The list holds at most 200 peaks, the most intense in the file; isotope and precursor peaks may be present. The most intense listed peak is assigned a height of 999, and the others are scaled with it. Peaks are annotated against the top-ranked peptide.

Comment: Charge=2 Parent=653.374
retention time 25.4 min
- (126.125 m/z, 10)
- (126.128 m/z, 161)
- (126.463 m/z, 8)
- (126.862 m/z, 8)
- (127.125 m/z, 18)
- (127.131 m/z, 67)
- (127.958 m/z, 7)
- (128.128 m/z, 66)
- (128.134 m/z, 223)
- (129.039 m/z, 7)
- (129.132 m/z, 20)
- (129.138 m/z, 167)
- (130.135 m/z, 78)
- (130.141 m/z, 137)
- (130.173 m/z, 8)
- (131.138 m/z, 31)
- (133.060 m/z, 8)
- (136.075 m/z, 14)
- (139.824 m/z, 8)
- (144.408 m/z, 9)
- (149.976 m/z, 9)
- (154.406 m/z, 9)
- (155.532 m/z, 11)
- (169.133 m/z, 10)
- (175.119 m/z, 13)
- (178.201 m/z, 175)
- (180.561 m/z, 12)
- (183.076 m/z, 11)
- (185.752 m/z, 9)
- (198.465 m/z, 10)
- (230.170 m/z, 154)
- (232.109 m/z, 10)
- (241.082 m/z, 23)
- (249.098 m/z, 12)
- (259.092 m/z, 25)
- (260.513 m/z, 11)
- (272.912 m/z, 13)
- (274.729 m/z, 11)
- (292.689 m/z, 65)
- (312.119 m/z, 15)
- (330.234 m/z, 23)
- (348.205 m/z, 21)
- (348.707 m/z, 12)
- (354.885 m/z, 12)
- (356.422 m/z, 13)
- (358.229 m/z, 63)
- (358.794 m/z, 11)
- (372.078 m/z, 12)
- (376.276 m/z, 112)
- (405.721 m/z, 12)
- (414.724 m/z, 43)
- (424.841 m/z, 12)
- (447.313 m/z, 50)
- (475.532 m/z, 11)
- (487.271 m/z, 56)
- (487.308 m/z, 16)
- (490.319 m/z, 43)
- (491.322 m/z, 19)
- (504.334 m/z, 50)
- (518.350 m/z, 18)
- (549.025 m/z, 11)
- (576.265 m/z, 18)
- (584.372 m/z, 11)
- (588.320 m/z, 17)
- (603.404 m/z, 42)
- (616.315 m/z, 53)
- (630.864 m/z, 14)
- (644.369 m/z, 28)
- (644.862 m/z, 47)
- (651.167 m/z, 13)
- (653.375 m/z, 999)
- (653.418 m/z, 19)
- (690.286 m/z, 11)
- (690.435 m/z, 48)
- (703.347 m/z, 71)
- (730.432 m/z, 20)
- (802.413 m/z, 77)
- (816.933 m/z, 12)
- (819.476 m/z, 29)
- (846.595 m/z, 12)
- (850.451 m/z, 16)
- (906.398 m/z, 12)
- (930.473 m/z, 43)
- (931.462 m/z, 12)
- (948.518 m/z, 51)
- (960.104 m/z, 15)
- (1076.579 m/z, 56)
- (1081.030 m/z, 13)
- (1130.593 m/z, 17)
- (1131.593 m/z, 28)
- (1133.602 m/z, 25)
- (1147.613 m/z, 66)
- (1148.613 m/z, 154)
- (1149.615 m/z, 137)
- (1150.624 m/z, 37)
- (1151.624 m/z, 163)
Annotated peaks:
- y1, 376.276
- y2, 504.334
- y3, 603.404
- y4, 690.435
- y5, 819.476
- y6, 948.518
- b1, 358.229
- b2, 487.271
- b3, 616.315
- b4, 703.347
- b5, 802.413
- b6, 930.473
- y2-NH3, 487.308
- a1, 330.234
- a3, 588.320
- prec-H2O^2, 644.369
- prec-NH3^2, 644.862
- prec^2, 653.375
- tag ion, 230.170
- reporter, 126.125
- reporter, 126.128
- reporter, 127.125
- reporter, 127.131
- reporter, 128.128
- reporter, 128.134
- reporter, 129.132
- reporter, 129.138
- reporter, 130.135
- reporter, 130.141
- reporter, 131.138
Peptide call: [TMT6plex]-QEESVQK[TMT6plex]
Reliability: 99%
Modified residues: a TMT 6/10/11-plex tag on the N-terminus and a TMT 6/10/11-plex tag on K7
Explained intensity: 63%
Cleavages seen: 6 of 6
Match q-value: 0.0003
Protein's organism: Mus musculus

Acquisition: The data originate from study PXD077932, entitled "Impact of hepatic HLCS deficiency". The sample was taken from Mus musculus. Recorded for this sample: run type: fraction series; material: liver; genotype: Hlcs floxed; time: 24 h fasted; tmt mix: eGFP-injected control and iCre-injected Hlcs liver knockout; fraction: 12. Digestion of the proteins employed trypsin. Instrument = Orbitrap Fusion Lumos; fragmentation = HCD.